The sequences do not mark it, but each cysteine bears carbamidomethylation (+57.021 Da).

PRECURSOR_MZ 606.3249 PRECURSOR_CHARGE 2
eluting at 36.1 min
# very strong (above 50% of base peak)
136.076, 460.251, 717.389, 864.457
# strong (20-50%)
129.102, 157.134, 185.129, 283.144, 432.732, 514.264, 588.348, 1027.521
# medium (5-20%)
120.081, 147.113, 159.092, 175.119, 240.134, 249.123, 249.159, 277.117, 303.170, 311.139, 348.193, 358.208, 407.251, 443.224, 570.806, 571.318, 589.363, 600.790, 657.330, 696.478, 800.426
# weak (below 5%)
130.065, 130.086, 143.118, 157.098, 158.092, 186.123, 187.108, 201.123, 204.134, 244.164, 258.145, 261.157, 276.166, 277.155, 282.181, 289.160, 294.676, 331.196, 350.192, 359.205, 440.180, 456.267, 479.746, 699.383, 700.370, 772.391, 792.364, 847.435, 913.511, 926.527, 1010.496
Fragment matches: 175.119 y1 +R | 276.166 y2 +T | 460.251 y4 +PS | 588.348 y5 +K | 294.676 y5(2+) | 717.389 y6 +E | 864.457 y7 +F | 432.732 y7(2+) | 1027.521 y8 +Y | 514.264 y8(2+) | 570.806 y9(2+) +L | 185.129 b2 +AL | 348.193 b3 +Y | 158.092 y1-NH3 | 443.224 y4-NH3 | 571.318 y5-NH3 | 699.383 y6-H2O | 700.370 y6-NH3 | 350.192 y6-H2O(2+) | 847.435 y7-NH3 | 1010.496 y8-NH3 | 157.134 a2 | 240.134 int EK-H2O | 249.123 int FE-CO | 249.159 int LY-CO | 258.145 int EK | 277.117 int FE | 277.155 int LY | 283.144 int YF-CO | 311.139 int YF | 440.180 int YFE | 120.081 imm. F | 136.076 imm. Y
Top hit: ALYFEKPSTR, confident, 99%
Share of listed intensity explained: 79%
Bond coverage: 8 of 9
Neutral mass: 1210.635 Da
Termini: one end was not made by the enzyme

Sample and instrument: The sample: organism: Metallosphaera javensis; material: whole cells; treatment: none (host monoculture). The digesting enzyme was trypsin. Measured on Orbitrap Exploris 480 (HCD).